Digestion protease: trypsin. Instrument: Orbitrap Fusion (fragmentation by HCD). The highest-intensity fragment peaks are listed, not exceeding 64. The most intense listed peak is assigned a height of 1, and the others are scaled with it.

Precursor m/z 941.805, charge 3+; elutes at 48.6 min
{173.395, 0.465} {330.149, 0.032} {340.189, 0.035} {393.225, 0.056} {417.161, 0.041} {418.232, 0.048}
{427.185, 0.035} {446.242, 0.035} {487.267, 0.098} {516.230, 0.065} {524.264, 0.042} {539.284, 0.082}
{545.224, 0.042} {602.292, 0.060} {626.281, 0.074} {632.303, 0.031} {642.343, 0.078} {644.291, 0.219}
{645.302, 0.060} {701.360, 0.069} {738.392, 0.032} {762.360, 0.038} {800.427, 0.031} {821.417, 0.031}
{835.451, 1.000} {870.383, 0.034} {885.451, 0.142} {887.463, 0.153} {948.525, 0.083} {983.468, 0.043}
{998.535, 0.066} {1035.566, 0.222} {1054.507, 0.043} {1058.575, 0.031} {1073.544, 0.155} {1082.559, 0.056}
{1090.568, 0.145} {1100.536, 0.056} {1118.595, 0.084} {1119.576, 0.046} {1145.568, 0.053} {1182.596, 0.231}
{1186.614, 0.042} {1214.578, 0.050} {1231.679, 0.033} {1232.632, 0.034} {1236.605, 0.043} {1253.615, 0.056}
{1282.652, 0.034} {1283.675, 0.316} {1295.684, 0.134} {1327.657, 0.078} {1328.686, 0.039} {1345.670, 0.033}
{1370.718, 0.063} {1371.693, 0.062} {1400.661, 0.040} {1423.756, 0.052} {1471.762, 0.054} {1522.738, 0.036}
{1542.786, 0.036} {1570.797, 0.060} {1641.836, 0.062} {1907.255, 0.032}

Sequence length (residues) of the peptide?
A total of 25 residues.

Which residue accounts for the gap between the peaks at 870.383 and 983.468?
Subtraction gives 113.085, which matches the residue mass of leucine or isoleucine (L/I) (113.084).

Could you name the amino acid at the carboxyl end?
Arginine (R)

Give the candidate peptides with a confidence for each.
VDTEAQPELAQAFQIM[+15.9949]SIPTLMAFR, very high, 99%

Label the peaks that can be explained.
y3 = 393.225, y4 = 524.264, y6 = 738.392, y7 = 835.451, y7++ = 418.232, y8 = 948.525, y9 = 1035.566, y10 = 1182.596, y11 = 1295.684, y12 = 1423.756, y13 = 1570.797, y14++ = 821.417, y15++ = 885.451, y19++ = 1090.568, b5 = 516.230, b6 = 644.291, b8 = 870.383, b9 = 983.468, b10 = 1054.507, b12 = 1253.615, b13 = 1400.661, b15 = 1641.836, y11-CH4SO = 1231.679, y20-H2O++ = 1145.568, b4-H2O = 427.185, b6-H2O = 626.281, PEL internal = 340.189, DTEA internal = 417.161, PELAQ internal = 539.284
Probable co-eluting peptide: FLNAQAGDLSTYATSPIWSVVDGPWK, 3+, precursor 941.80. Ions: b4 = 446.242, y4 = 487.267, y5 = 602.292, y6 = 701.360, y7 = 800.427, y8 = 887.463, y9 = 1073.544, y11 = 1283.675, y12 = 1370.718, y13 = 1471.762, y14 = 1542.786